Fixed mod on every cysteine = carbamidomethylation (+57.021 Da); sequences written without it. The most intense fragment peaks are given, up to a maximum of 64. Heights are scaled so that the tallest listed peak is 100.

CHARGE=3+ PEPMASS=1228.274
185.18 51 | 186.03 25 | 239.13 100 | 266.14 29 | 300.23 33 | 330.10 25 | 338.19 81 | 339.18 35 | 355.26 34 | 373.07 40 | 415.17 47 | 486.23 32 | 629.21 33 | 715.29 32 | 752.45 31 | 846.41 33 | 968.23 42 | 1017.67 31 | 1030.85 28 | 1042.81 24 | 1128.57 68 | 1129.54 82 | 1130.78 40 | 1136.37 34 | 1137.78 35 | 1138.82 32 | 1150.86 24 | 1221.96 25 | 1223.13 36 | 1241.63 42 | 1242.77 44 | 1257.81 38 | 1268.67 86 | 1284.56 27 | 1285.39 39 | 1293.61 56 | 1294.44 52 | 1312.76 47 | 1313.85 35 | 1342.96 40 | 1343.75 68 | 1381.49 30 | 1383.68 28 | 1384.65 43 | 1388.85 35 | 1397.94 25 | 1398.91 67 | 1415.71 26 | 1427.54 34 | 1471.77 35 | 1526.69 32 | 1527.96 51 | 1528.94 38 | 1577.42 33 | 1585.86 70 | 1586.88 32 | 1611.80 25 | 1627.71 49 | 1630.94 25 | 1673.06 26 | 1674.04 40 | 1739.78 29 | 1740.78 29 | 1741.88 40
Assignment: unidentified
Measured neutral mass: 3681.800 Da

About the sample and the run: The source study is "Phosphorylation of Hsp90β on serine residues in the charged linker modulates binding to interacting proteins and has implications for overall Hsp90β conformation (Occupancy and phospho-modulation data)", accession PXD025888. The material is from Homo sapiens. Mass spectrometer: Orbitrap Fusion. The fragment scans are low resolution (about ±0.5 m/z).